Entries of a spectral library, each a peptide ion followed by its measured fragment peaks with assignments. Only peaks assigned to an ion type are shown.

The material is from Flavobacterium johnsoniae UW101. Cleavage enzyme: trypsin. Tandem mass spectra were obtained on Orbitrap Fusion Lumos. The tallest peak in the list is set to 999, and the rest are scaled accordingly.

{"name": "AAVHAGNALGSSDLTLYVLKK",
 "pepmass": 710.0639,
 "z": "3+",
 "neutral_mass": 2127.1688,
 "Mz": [215.139, 242.186, 275.207, 346.677, 347.119, 351.214, 376.223, 378.202, 379.208, 388.292, 450.246, 477.271, 487.360, 590.354, 621.310, 650.423, 664.353, 674.337, 692.347, 763.508, 777.436, 805.431, 862.452, 864.555, 931.475, 949.483, 977.639, 1092.666, 1151.544, 1179.696, 1266.726, 1305.742, 1323.751],
 "y": [54, 98, 137, 95, 59, 58, 77, 54, 135, 162, 126, 68, 131, 93, 255, 313, 72, 83, 999, 243, 58, 302, 233, 550, 71, 69, 165, 194, 295, 200, 101, 78, 477],
 "assignment": ["int. LT", "int. LK", "y2+", "b8++", "int. GSSD", "a4+", "int. LYV", "int. TLY", "b4+", "y3+", "b5+", "int. TLYV", "y4+", "y10++", "b7+", "y5+", "a8+", "b8-H2O+", "b8+", "y6+", "a9+", "b9+", "b10+", "y7+", "b11-H2O+", "b11+", "y8+", "y9+", "b13+", "y10+", "y11+", "y12-H2O+", "y12+"]}
Confidence: confident

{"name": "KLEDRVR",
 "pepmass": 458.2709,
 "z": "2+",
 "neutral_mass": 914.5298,
 "Mz": [101.107, 157.108, 175.118, 264.155, 273.160, 274.187, 371.229, 430.287, 449.266, 486.253, 527.303, 657.330, 674.354, 770.411, 787.443],
 "y": [253, 168, 611, 731, 279, 223, 408, 319, 999, 227, 291, 685, 238, 736, 227],
 "assignment": ["a1+", "y1-H2O+", "y1+", "y4-H2O++", "y4++", "y2+", "b3+", "y3+", "precursor-H2O++", "b4+", "y4-H2O+", "y5-NH3+", "y5+", "y6-NH3+", "y6+"]}
Confidence: confident

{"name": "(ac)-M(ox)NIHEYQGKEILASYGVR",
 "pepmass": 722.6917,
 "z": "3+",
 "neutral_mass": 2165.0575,
 "Mz": [175.118, 186.123, 286.085, 331.206, 581.302, 635.776, 652.341, 765.424, 798.404, 846.341, 878.509, 974.398, 1007.551, 1031.420, 1192.659],
 "y": [233, 201, 104, 141, 305, 201, 875, 999, 432, 163, 610, 212, 592, 143, 208],
 "assignment": ["y1+", "int. GK", "b2-H2O+", "y3+", "y5+", "b10-H2O++", "y6+", "y7+", "y14-NH3++", "b6+", "y8+", "b7+", "y9+", "b8+", "y11+"]}
Confidence: confident